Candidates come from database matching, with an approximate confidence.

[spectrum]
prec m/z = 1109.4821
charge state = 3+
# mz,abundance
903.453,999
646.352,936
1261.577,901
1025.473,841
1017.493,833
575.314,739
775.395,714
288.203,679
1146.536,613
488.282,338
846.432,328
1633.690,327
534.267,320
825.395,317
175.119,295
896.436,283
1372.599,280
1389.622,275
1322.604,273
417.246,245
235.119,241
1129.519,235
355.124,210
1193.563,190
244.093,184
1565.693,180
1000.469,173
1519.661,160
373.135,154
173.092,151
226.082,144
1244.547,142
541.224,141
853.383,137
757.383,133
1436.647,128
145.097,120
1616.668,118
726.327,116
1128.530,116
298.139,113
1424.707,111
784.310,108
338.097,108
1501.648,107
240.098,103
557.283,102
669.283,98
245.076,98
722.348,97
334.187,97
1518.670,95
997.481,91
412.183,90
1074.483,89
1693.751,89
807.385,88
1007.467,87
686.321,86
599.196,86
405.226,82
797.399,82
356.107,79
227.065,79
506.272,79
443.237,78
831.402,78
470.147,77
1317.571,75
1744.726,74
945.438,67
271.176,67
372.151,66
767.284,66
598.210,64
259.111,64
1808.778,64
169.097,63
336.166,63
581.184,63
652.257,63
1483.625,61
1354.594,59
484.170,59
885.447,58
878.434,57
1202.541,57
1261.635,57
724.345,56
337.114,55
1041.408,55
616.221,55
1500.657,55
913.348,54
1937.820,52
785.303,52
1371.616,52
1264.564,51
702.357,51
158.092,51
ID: TAMSTPHVAEPAENEQDEQDENGAEASAELR
How sure: firm
Mods: none; Bond coverage: 24 of 30
Marked peaks: y1 = 175.119 | y2 = 288.203 | y3 = 417.246 | y4 = 488.282 | y5 = 575.314 | y6 = 646.352 | y7 = 775.395 | y8 = 846.432 | y9 = 903.453 | y10 = 1017.493 | y11 = 1146.536 | y12 = 1261.577 | y13 = 1389.622 | y14 = 1518.670 | y15 = 1633.690 | b2 = 173.092 | b7 = 726.327 | b8 = 825.395 | b9 = 896.436 | b10 = 1025.473 | b12 = 1193.563 | b13 = 1322.604 | b14 = 1436.647 | b15 = 1565.693 | b16 = 1693.751 | b17 = 1808.778 | b18 = 1937.820 | y1-NH3 = 158.092 | y2-NH3 = 271.176 | y7-H2O = 757.383 | y9-H2O = 885.447 | y10-NH3 = 1000.469 | y11-H2O = 1128.530 | y11-NH3 = 1129.519 | y12-NH3 = 1244.547 | y13-H2O = 1371.616 | y13-NH3 = 1372.599 | y14-H2O = 1500.657 | y14-NH3 = 1501.648 | y15-NH3 = 1616.668 | y16-NH3 = 1744.726 | b8-H2O = 807.385 | b10-H2O = 1007.467 | a2 = 145.097 | a8 = 797.399 | a10 = 997.481 | int PA = 169.097 | int EN-H2O = 226.082 | int DE-H2O = 227.065 | int PH = 235.119 | int EN = 244.093 | int DE = 245.076 | int AEP = 298.139 | int PHV = 334.187 | int TPH = 336.166 | int ENE-H2O = 355.124 | int NEQ = 372.151 | int ENE = 373.135 | int PHVA = 405.226 | int PAEN = 412.183 | int PHVAE = 534.267 | int PAENE = 541.224 | int PAENEQ = 669.283 | y14+i = 1519.661

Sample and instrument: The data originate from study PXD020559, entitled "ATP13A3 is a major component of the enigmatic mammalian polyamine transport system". Organism(s): Cricetulus griseus. Conditions of this sample: strain: CHO cells; material: cells; extract: membrane fraction. Enzyme: trypsin. Which instrument? Q Exactive HF. Fragments with a clear isotope pattern were recalculated as singly charged ions.